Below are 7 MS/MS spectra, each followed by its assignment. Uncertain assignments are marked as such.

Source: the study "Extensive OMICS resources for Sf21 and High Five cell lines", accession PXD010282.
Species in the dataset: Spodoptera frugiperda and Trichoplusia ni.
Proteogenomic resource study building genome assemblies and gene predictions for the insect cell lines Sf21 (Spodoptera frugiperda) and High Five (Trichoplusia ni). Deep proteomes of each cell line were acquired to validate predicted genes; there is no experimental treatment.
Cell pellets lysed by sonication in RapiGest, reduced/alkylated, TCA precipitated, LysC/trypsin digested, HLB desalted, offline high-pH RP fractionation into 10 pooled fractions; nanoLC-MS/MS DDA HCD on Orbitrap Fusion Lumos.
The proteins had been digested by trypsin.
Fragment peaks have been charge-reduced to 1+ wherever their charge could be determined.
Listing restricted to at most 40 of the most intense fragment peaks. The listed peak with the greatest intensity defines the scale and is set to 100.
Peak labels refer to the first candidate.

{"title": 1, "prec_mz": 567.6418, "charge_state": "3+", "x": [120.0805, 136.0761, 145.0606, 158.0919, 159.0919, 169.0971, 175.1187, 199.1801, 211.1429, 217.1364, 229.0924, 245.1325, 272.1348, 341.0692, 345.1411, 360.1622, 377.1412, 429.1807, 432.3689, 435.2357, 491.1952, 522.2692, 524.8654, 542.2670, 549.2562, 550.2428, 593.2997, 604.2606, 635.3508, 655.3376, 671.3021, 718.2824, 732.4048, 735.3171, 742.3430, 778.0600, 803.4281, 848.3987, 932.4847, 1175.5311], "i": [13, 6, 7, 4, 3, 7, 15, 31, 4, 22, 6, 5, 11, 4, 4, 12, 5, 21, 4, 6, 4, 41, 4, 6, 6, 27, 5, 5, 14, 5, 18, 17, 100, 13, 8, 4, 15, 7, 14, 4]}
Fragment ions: {"y(1) +R": 175.1187, "y(3) +PY": 435.2357, "y(4) +S": 522.2692, "y(5) +I": 635.3508, "y(6) +P": 732.4048, "y(8) +EA": 932.4847, "y(1)-NH3": 158.0919, "a(2)": 199.1801, "internal-PA": 169.0971, "internal-LP": 211.1429, "internal-PAME": 429.1807, "internal-PAMEI": 542.2670, "imm Y": 136.0761}
Proposed sequence: LLPAMEIEAPISPYR picked at isotope +1, confident, 99%

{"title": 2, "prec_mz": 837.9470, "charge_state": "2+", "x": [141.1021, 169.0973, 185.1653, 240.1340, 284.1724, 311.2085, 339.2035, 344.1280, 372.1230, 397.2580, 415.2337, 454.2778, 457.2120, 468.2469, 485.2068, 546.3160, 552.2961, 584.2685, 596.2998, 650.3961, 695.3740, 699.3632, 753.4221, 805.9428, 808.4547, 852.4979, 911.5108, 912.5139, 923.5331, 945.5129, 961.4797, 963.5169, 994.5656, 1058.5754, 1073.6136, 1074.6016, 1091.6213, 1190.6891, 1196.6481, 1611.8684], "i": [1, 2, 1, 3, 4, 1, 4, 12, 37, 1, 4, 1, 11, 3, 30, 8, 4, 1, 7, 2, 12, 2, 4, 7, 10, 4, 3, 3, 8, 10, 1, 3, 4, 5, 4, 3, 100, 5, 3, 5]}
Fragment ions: {"y(2) +HK": 284.1724, "y(3) +I": 397.2580, "y(6) +EQV": 753.4221, "y(7) +V": 852.4979, "y(8) +A": 923.5331, "y(9) +A": 994.5656, "y(10) +P": 1091.6213, "y(10) 2+": 546.3160, "y(11) +V": 1190.6891, "b(3) +C(pyrocam)DI": 372.1230, "b(4) +L": 485.2068, "b(5) +V": 584.2685, "y(10)-H2O": 1073.6136, "y(10)-NH3": 1074.6016, "a(3)": 344.1280, "a(4)": 457.2120, "internal-PA-CO": 141.1021, "internal-PA": 169.0973, "internal-PAA": 240.1340, "internal-VPAA": 339.2035, "internal-PAAVE": 468.2469}
Proposed sequence: C(pyrocam)DILVPAAVEQVIHK, likely, 70%

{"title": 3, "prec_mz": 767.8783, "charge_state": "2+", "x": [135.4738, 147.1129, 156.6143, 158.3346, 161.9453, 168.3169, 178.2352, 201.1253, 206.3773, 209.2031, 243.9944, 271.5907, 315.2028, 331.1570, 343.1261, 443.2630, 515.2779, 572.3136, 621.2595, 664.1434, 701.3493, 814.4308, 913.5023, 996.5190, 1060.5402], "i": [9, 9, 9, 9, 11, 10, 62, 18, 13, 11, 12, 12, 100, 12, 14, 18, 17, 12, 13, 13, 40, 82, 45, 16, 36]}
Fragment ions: {"y(1) +K": 147.1129, "y(3) +PA": 315.2028, "y(4) +Q": 443.2630, "y(5) +E": 572.3136, "y(6) +E": 701.3493, "y(7) +L": 814.4308, "y(8) +V": 913.5023, "y(9) +M(ox)": 1060.5402, "b(2) +IS": 201.1253, "b(6)": 621.2595}
Proposed sequence: ISDSAM(ox)VLEEQPAK picked at isotope +1, confident, 99%

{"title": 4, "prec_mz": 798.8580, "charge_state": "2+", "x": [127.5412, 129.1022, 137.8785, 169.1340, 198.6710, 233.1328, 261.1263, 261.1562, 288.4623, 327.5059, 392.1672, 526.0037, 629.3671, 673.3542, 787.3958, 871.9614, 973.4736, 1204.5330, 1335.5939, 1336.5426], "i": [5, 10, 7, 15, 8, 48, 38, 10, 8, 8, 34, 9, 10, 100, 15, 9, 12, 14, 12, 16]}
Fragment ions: {"y(2) +NK": 261.1562, "y(6)": 673.3542, "y(7) +N": 787.3958, "y(8) +W": 973.4736, "y(10) +C(cam)A": 1204.5330, "y(11) +M": 1335.5939, "b(2) +M(ox)L": 261.1263, "b(3) +M": 392.1672, "y(1)-H2O": 129.1022, "a(2)": 233.1328}
Proposed sequence: M(ox)LMC(cam)AWNPSDLNK picked at isotope +1, confident, 98%

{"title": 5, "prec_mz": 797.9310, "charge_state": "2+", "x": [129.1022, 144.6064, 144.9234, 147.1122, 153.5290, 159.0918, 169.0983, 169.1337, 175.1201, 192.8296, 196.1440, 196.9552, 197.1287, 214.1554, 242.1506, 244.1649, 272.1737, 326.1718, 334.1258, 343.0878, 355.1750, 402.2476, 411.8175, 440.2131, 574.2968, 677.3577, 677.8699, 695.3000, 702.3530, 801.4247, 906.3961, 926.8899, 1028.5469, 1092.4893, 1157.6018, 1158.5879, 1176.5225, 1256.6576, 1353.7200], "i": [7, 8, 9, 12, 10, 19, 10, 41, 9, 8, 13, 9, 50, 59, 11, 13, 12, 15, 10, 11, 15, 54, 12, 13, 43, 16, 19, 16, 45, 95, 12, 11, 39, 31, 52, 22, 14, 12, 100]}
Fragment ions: {"y(1) +R": 175.1201, "y(3) +NL": 402.2476, "y(5) +GN(deam)": 574.2968, "y(6) +Q": 702.3530, "y(7) +V": 801.4247, "y(9) +NI": 1028.5469, "y(10) +E": 1157.6018, "y(11) +V": 1256.6576, "y(12) +P": 1353.7200, "y(12) 2+": 677.3577, "b(2) +QL": 242.1506, "a(2)": 214.1554, "internal-PV-CO": 169.1337, "internal-PV": 197.1287, "internal-PVE": 326.1718, "internal-PVEN": 440.2131}
Proposed sequence: QLPVENIVQGN(deam)NLR, confident, 98%

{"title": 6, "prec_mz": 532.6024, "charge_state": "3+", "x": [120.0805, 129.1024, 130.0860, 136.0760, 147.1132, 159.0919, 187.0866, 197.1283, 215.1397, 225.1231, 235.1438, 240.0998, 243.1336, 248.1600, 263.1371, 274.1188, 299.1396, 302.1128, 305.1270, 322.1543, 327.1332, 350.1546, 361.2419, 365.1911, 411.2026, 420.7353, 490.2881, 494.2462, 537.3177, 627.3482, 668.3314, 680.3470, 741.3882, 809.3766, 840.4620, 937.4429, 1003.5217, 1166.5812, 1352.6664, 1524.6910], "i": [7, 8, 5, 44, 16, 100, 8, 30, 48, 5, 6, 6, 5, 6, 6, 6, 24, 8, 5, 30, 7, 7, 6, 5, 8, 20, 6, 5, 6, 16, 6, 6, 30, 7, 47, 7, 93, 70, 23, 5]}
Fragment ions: {"y(1) +K": 147.1132, "y(2) +T": 248.1600, "y(3) +L": 361.2419, "y(4) +E": 490.2881, "y(5) +H": 627.3482, "y(6) +N": 741.3882, "y(7) +V": 840.4620, "y(7) 2+": 420.7353, "y(8) +Y": 1003.5217, "y(9) +Y": 1166.5812, "y(10) +W": 1352.6664, "b(2) +EL": 243.1336, "y(1)-H2O": 129.1024, "y(1)-NH3": 130.0860, "y(10)-NH3 2+": 668.3314, "b(2)-H2O": 225.1231, "b(3)-H2O": 411.2026, "a(2)": 215.1397, "internal-YV-CO": 235.1438, "internal-YV": 263.1371, "internal-YY-CO": 299.1396, "internal-YY": 327.1332, "imm Y": 136.0760, "imm W": 159.0919}
Proposed sequence: ELWYYVNHELTK picked at isotope +1, confident, 99%

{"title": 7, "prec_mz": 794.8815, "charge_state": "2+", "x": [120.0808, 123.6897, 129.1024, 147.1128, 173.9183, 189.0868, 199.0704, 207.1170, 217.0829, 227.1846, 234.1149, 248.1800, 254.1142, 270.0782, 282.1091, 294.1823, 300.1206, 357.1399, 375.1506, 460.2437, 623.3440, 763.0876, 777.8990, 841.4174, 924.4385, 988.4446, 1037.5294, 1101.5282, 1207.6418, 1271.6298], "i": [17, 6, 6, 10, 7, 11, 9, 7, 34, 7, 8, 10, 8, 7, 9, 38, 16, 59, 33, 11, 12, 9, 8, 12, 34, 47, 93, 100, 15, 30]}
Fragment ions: {"y(1) +K": 147.1128, "y(2) +F": 294.1823, "y(5) +SEI": 623.3440, "y(6) +W(diox)": 841.4174, "y(7) +M(ox)": 988.4446, "y(8) +L": 1101.5282, "y(10) +GI": 1271.6298, "b(2) +DT": 217.0829, "b(4) +TG": 375.1506, "y(1)-H2O": 129.1024, "y(8)-CH4SO": 1037.5294, "y(10)-CH4SO": 1207.6418, "b(2)-H2O": 199.0704, "b(3)-H2O": 300.1206, "b(4)-H2O": 357.1399, "a(2)": 189.0868, "imm F": 120.0808}
Proposed sequence: DTTGILM(ox)W(diox)SEIFK, probable, 90%